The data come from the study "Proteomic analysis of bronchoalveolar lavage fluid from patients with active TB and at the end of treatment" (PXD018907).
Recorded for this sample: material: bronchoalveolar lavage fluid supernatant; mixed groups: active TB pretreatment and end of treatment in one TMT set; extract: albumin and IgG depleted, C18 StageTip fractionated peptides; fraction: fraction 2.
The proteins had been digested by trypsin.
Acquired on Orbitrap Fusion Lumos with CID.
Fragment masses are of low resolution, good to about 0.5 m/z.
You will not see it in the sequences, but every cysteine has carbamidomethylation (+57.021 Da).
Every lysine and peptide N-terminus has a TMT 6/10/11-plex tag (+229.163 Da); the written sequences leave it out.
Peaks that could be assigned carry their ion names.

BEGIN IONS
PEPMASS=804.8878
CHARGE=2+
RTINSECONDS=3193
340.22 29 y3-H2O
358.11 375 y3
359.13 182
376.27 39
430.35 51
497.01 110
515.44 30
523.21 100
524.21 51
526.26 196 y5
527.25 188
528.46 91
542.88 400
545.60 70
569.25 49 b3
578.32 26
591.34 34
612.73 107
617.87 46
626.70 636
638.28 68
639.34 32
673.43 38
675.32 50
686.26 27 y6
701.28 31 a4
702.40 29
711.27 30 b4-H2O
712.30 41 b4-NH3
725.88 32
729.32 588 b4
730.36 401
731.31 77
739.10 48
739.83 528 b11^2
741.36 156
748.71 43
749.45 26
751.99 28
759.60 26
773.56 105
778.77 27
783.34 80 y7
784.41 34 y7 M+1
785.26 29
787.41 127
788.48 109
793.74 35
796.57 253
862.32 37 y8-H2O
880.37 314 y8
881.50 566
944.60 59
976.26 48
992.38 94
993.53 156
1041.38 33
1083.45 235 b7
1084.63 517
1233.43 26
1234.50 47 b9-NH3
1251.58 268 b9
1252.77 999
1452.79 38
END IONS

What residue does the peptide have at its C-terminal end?
Leucine or isoleucine, symbol L/I.

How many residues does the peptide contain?
The peptide is 12 residues long.

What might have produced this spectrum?
#1 THTCPPCPAPEL 0.99

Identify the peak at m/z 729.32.
Peak at m/z 729.32, assigned b4: the first 4 residues (THTC), charge 1+.

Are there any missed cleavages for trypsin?
None present.

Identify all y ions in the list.
y3, y5, y6, y7 and y8.

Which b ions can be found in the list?
b3, b4, b7, b9 and b11.